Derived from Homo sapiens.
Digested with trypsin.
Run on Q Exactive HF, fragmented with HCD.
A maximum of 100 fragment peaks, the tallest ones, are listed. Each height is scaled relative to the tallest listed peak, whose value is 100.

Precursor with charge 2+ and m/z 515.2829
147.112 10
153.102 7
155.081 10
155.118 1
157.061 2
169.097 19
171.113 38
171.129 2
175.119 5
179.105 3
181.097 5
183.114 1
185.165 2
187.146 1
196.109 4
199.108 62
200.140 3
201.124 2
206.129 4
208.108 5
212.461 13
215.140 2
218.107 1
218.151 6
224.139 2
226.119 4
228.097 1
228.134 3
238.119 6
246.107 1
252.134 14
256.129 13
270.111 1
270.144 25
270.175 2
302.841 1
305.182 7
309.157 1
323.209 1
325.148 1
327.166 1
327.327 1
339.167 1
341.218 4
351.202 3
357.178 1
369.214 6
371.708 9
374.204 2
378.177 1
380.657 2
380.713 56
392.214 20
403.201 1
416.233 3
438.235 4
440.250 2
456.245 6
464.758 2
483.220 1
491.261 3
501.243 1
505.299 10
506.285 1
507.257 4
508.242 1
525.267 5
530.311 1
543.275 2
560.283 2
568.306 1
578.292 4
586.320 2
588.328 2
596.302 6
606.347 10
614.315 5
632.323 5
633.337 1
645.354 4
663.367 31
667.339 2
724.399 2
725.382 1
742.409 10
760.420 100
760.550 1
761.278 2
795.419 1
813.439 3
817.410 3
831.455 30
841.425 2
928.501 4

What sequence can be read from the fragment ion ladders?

In neutral form, the 2+ precursor at m/z 515.2829 has a mass of 1028.551 Da.

y series read C-terminus first; origin at water plus a proton (19.018):
y1 147.112: +128.094 = K
y? 505.299: +358.187 = an unassigned stretch
y? 606.347: +101.048 = T
y? 663.367: +57.020 = G
y? 760.420: +97.053 = P
y? 831.455: +71.035 = A
y? 928.501: +97.046 = P
MH+ exceeds the last y ion by 101.06, corresponding to T

Start at 1.007 (a proton) and follow the b series from the N-terminus:
b2 199.108: +198.101 = possibly P + T (order not shown)
b3 270.144: +71.036 = A
b? 525.267: +255.123 = an unassigned stretch
b? 596.302: +71.035 = A

Joining the ladders at b 596.302 and y 147.112: 287.15 = possibly M + R (order not shown)

Together the steps give TPAPGTA<gap 287.15>K, with each open stretch written as its mass.

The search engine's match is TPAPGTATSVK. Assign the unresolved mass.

287.15 Da is TSV, whose residues add up to 287.148.
Peptide mass: 1028.550 Da (calculated).

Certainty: 0.99
Fragment annotation:
ion	m/z
y1	147.112
internal PG	155.081
internal PA	169.097
a2	171.113
b2-H2O	181.097
b2	199.108
internal APG	226.119
internal PGT-H2O	238.119
b3-H2O	252.134
internal PGT	256.129
b3	270.144
internal APGT	327.166
y8-H2O++	371.708
y8++	380.713
y9++	416.233
y10-NH3++	456.245
y10++	464.758
y5	505.299
b6-H2O	507.257
b6	525.267
a7	568.306
b7-H2O	578.292
b7	596.302
y6	606.347
y7-H2O	645.354
y7	663.367
y8-H2O	742.409
y8	760.420
y9-H2O	813.439
y9	831.455
y10	928.501